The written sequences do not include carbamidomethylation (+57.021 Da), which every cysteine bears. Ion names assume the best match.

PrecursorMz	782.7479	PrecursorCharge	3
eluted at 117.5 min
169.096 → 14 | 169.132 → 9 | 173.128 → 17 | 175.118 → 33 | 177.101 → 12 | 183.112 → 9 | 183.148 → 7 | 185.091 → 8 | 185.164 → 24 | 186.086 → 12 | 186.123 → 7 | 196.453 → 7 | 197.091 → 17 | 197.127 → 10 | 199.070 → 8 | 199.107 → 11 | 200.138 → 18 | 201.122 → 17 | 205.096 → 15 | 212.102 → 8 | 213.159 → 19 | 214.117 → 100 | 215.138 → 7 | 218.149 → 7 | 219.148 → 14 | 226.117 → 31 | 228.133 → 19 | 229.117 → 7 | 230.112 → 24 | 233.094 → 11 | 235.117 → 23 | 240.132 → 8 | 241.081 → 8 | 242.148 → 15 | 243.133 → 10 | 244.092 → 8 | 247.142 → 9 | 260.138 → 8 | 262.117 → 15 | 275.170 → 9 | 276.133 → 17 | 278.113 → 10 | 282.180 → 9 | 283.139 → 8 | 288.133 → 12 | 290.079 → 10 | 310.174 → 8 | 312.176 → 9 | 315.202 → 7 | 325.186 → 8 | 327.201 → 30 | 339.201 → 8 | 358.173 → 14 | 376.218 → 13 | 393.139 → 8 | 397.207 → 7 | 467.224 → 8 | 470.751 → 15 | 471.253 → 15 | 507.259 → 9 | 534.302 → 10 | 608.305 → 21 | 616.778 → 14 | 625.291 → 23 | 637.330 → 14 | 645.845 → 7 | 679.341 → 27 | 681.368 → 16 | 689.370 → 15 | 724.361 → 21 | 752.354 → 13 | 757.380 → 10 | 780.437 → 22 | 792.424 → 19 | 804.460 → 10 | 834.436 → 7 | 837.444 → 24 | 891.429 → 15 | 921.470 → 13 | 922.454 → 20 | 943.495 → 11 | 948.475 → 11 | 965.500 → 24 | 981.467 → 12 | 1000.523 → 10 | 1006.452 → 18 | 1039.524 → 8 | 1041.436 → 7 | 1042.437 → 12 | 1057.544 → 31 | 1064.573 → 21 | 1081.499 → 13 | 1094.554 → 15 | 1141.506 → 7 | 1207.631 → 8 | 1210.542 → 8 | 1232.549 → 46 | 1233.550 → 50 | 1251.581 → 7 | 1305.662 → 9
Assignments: y(2) +YK 310.17, y(3) +S 397.21, y(3)(2+) 199.11, y(5) +NN 625.29, y(6) +V 724.36, y(7) +L 837.44, y(8) +Q 965.50, y(9) +V 1064.57, b(2) +HP 235.12, b(5) +TVV 534.30, b(6) +F 681.37, b(7) +V 780.44, b(8) +Y 943.50, b(9) +G 1000.52, b(10) +G 1057.54, y(8)-NH3 948.48, b(10)-H2O 1039.52
First choice: HPTVVFVYGGPQVQLVNNSYK (firm, 99%)
Molecular formula: C109H164N28O30 | Share of listed intensity explained: 19% | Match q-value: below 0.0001 | Observed mass: 2345.222 Da
Probably co-isolated: VNIVFNYDM[+15.9949]PEDSDTYLHR/3 at m/z 782.02, with y(1) 175.12, b(2) 214.12, y(2) 312.18, b(3) 327.20, y(5) 689.37, y(7) 891.43, y(8) 1006.45, y(10) 1232.55

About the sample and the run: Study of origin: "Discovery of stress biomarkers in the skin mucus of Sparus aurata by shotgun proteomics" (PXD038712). Sample from Sparus aurata. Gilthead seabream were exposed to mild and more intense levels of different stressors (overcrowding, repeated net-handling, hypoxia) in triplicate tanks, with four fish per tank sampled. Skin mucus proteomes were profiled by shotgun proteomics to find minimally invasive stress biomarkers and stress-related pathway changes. The sample: material: skin mucus; treatment: hypoxia. Proteins were subjected to digestion with trypsin. Which instrument? Q Exactive.